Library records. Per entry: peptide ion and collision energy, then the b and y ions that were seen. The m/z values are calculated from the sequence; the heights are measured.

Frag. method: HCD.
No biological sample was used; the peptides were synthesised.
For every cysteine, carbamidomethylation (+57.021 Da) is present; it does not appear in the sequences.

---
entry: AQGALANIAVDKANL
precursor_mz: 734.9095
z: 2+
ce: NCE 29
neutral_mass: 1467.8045
mz: [132.1019, 200.1030, 246.1448, 257.1244, 317.1819, 328.1616, 441.2456, 445.2769, 512.2827, 560.3038, 576.8222, 612.3408, 626.3256, 659.3723, 669.3622, 699.3910, 730.4094, 739.4097, 810.4468, 843.4935, 909.5153, 957.5364, 1028.5735, 1141.6576, 1152.6372, 1212.6947, 1223.6743, 1269.7162]
relInt: [30, 869, 200, 949, 50, 609, 280, 380, 150, 649, 10, 30, 120, 440, 80, 30, 999, 240, 60, 280, 50, 450, 569, 320, 40, 70, 100, 480]
label: ["y1", "b2", "y2", "b3", "y3", "b4", "b5", "y4", "b6", "y5", "b12++", "b13++", "b7", "y6", "b14++", "y14++", "y7", "b8", "b9", "y8", "b10", "y9", "y10", "y11", "b12", "y12", "b13", "y13"]

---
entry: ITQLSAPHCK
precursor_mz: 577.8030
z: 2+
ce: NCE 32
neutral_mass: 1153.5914
mz: [147.1128, 215.1390, 307.1435, 343.1976, 350.1658, 406.7078, 444.2024, 456.2816, 470.7371, 521.2609, 541.2551, 543.3137, 612.2922, 699.3243, 812.4083, 940.4669, 1041.5146]
relInt: [150, 240, 300, 260, 90, 100, 120, 60, 160, 350, 749, 30, 250, 999, 779, 380, 170]
label: ["y1", "b2", "y2", "b3", "y6++", "y7++", "y3", "b4", "y8++", "y9++", "y4", "b5", "y5", "y6", "y7", "y8", "y9"]

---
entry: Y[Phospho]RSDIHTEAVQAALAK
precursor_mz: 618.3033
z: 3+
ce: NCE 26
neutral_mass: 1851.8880
mz: [147.1128, 218.1499, 331.2340, 402.2711, 426.6736, 473.3082, 477.1975, 501.2849, 541.7188, 569.8144, 577.2373, 601.3668, 602.1970, 626.3564, 690.8008, 700.4352, 715.2811, 726.3194, 761.8380, 771.4723, 818.3799, 852.3400, 853.8985, 900.5149, 1001.5626]
relInt: [250, 210, 80, 30, 450, 40, 360, 40, 380, 130, 430, 110, 999, 869, 330, 200, 320, 450, 739, 300, 170, 140, 120, 280, 420]
label: ["y1", "y2", "y3", "y4", "b6++", "y5", "b7++", "y10++", "b8++", "y11++", "b9++", "y6", "b4", "y12++", "b11++", "y7", "b5", "b12++", "b13++", "y8", "b14++", "b6", "b15++", "y9", "y10"]

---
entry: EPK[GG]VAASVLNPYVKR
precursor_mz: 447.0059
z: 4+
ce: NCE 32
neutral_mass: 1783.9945
mz: [175.1190, 283.1765, 303.2139, 331.7029, 388.7243, 402.2823, 445.2664, 469.2405, 494.8005, 538.3166, 565.3456, 568.3090, 573.8351, 609.3537, 639.3461, 662.3984, 692.3670, 710.3832, 776.4413, 797.4152, 889.5254, 988.5938, 1075.6259]
relInt: [100, 40, 50, 330, 170, 100, 230, 40, 70, 180, 120, 10, 100, 40, 20, 999, 30, 10, 420, 10, 260, 30, 20]
label: ["y1", "y4++", "y2", "y5++", "y6++", "y3", "y7++", "b3", "y8++", "y9++", "y4", "b4", "y10++", "y11++", "b5", "y5", "b12++", "b6", "y6", "b7", "y7", "y8", "y9"]

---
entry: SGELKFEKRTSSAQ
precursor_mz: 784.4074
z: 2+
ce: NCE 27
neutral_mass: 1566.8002
mz: [145.0608, 147.0764, 218.1135, 274.1034, 305.1456, 387.1874, 392.1776, 493.2253, 515.2824, 527.2698, 538.2984, 588.8222, 591.3173, 632.3383, 647.8593, 649.3264, 662.3508, 675.8542, 711.3728, 712.3806, 740.8914, 777.4213, 791.3934, 906.4639, 919.4883, 1053.5323, 1075.5895, 1181.6273, 1294.7114, 1421.7383]
relInt: [50, 120, 40, 609, 30, 280, 20, 50, 100, 40, 10, 20, 360, 90, 649, 220, 210, 160, 789, 100, 70, 480, 250, 360, 50, 999, 70, 320, 40, 50]
label: ["b2", "y1", "y2", "b3", "y3", "b4", "y4", "y5", "b5", "y9++", "b9++", "b10++", "y10++", "b11++", "y11++", "y6", "b6", "b12++", "b13++", "y12++", "y13++", "y7", "b7", "y8", "b8", "y9", "b9", "y10", "y11", "b13"]

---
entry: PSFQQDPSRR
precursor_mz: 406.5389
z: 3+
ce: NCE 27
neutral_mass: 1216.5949
mz: [175.1190, 185.0921, 258.1561, 379.6988, 443.7281, 515.3049, 517.2623, 560.7783, 703.3046]
relInt: [60, 60, 649, 30, 70, 160, 350, 999, 70]
label: ["y1", "b2", "y4++", "y6++", "y7++", "y4", "y8++", "y9++", "b6"]

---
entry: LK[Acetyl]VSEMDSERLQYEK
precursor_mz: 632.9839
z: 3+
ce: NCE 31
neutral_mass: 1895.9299
mz: [147.1128, 276.1554, 284.1969, 383.2653, 439.2187, 526.7722, 567.2773, 584.2856, 649.8059, 680.3614, 714.3272, 757.8432, 807.3774, 836.4625, 892.4302, 965.5051, 1052.5371, 1167.5641, 1298.6045, 1427.6471, 1514.6792]
relInt: [100, 40, 390, 60, 80, 70, 10, 20, 100, 10, 80, 639, 999, 30, 210, 10, 60, 60, 70, 10, 40]
label: ["y1", "y2", "b2", "b3", "y3", "y8++", "y4", "y9++", "y10++", "y5", "y11++", "y12++", "y13++", "y6", "y14++", "y7", "y8", "y9", "y10", "y11", "y12"]

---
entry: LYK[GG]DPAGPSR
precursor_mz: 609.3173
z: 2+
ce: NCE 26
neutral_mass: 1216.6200
mz: [175.1190, 277.1547, 359.2037, 416.2252, 471.2436, 487.2623, 519.2925, 552.7753, 584.3151, 634.3195, 699.3420, 802.4094, 859.4308, 941.4799, 1104.5432]
relInt: [40, 100, 50, 150, 559, 30, 390, 470, 999, 320, 619, 60, 30, 460, 30]
label: ["y1", "b2", "y3", "y4", "y8++", "y5", "b3", "y9++", "y6", "b4", "y7", "b6", "b7", "y8", "y9"]

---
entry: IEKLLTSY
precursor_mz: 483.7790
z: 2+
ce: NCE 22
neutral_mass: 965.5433
mz: [182.0812, 243.1339, 269.1132, 349.7260, 370.1609, 371.2289, 393.2420, 483.2449, 596.3290, 597.3970, 698.4447, 724.4240, 785.4767, 853.4666]
relInt: [511, 477, 488, 11, 216, 57, 79, 68, 45, 250, 295, 999, 329, 738]
label: ["y1", "b2", "y2", "b6++", "y3", "b3", "b7++", "y4", "y5", "b5", "b6", "y6", "b7", "y7"]

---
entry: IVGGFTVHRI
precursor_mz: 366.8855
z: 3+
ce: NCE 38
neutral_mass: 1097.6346
mz: [213.1346, 213.1598, 262.6688, 288.2030, 313.1927, 386.7269, 406.2267, 415.2376, 425.2619, 443.7483, 524.3303, 625.3780, 772.4464, 829.4679, 886.4894]
relInt: [240, 80, 110, 430, 130, 30, 20, 20, 999, 20, 529, 589, 50, 60, 190]
label: ["y3++", "b2", "y4++", "y2", "y5++", "y6++", "b8++", "y7++", "y3", "y8++", "y4", "y5", "y6", "y7", "y8"]

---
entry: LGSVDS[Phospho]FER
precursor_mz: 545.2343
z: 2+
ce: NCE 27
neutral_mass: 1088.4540
mz: [171.1128, 175.1190, 258.1448, 304.1616, 357.2133, 416.6655, 451.2299, 460.1815, 472.2402, 488.6922, 618.2283, 733.2552, 832.3237, 919.3557, 976.3772]
relInt: [509, 200, 330, 90, 50, 110, 180, 220, 40, 80, 200, 709, 250, 440, 999]
label: ["b2", "y1", "b3", "y2", "b4", "y6++", "y3", "y7++", "b5", "y8++", "y4", "y5", "y6", "y7", "y8"]